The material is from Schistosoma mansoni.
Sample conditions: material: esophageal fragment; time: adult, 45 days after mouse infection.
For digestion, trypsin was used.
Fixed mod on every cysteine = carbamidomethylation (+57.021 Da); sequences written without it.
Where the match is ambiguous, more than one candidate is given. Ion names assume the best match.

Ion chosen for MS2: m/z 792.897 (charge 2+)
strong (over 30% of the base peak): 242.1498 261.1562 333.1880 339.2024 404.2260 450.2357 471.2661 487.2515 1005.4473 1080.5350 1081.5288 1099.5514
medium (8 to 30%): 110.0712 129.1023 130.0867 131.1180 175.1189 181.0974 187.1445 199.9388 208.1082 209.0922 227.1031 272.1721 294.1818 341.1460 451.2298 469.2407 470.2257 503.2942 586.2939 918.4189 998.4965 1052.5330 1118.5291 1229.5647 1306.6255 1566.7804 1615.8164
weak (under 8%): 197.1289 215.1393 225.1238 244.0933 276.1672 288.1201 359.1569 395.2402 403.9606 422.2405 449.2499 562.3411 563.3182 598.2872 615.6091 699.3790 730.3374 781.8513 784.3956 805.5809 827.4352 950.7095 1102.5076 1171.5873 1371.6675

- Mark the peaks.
  261.1562 (y2 +NK); 487.2515 (y4 +PE); 730.3374 (y6 +NE); 918.4189 (y8 +ST); 1005.4473 (y9 +S); 1118.5291 (y10 +I); 339.2024 (b3 +QPI); 129.1023 (y1-H2O); 130.0867 (y1-NH3); 469.2407 (y4-H2O); 470.2257 (y4-NH3); 598.2872 (y5-H2O); 1229.5647 (y11-NH3); 208.1082 (b2-H2O); 209.0922 (b2-NH3); 449.2499 (b4-H2O); 450.2357 (b4-NH3); 562.3411 (b5-H2O); 563.3182 (b5-NH3); 1080.5350 (b10-H2O); 1081.5288 (b10-NH3); 1306.6255 (b12-H2O); 227.1031 (EP internal); 242.1498 (IQ internal); 244.0933 (NE internal); 341.1460 (NEP internal)

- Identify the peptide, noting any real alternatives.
  QPIQISSTNEPENK (firm)

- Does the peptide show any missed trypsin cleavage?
  Zero.

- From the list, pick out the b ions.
  b3.